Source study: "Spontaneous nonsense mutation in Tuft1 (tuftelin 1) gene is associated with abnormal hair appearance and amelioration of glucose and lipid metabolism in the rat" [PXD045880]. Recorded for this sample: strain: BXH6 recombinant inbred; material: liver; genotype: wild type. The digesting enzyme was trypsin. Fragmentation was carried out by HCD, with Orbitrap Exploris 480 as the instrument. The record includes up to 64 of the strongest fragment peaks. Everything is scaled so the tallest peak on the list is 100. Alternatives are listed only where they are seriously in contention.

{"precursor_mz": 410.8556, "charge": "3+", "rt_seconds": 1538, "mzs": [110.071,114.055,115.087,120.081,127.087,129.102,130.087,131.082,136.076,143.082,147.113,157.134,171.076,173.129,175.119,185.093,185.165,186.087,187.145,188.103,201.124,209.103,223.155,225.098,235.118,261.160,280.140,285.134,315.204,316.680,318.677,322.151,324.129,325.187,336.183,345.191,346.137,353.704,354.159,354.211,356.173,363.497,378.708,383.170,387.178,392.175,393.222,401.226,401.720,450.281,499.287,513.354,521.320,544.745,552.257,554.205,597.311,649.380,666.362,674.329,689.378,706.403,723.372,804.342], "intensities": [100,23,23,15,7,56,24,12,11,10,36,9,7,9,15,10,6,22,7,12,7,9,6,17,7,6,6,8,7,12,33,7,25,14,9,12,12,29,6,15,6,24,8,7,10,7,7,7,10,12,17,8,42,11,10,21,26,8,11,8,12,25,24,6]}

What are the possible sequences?
AAHFLHGC(mmts)NSK
Conf.: high

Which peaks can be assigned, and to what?
- 147.113: y1
- 554.205: y5
- 346.137: y6^2
- 804.342: y7
- 544.745: y9^2
- 363.497: y9^3
- 387.178: y10^3
- 143.082: b2
- 280.140: b3
- 129.102: y1-18
- 130.087: y1-17
- 115.087: a2
- 356.173: internal-AHF
- 110.071: imm. H
- 120.081: imm. F